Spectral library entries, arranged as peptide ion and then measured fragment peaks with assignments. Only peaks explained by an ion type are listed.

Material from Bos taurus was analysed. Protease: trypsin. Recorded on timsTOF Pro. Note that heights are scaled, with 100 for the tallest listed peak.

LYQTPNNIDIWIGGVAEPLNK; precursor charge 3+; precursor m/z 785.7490
405.216  7 = b3 / 471.291  38 = y4 / 600.329  15 = y5 / 671.373  62 = y6 /
827.458  54 = y8 / 884.481  100 = y9 / 925.496  31 = y17(2+) / 944.487  9 = b8 /
997.557  20 = y10 / 1059.501  48 = b9 / 1172.600  34 = b10 / 1358.674  58 = b11 /
1471.744  8 = b12 / 1568.801  35 = b14-17
Estimated probability: 0.99

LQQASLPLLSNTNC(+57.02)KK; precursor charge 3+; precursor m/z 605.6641
242.154  10 = b2 / 257.125  3 = QQ internal / 328.163  3 = QQA internal / 352.202  3 = b3-18 /
353.184  5 = b3-17 / 370.210  5 = b3 / 474.242  3 = y8-17(2+) / 510.265  5 = b5-18 /
528.278  6 = b5 / 549.281  4 = y4 / 579.303  7 = y10-17(2+) / 599.989  8 = precursor-17(3+) /
624.332  3 = b6-17 / 641.361  9 = b6 / 644.365  6 = y11(2+) / 650.326  13 = y5 /
714.390  4 = y13-18(2+) / 764.366  11 = y6 / 851.400  29 = y7 / 1174.622  100 = y10 /
1374.744  23 = y12 / 1445.768  42 = y13 / 1555.813  64 = y14-18 / 1573.836  97 = y14 /
1683.877  37 = y15-18 / 1701.902  19 = y15
Estimated probability: 0.99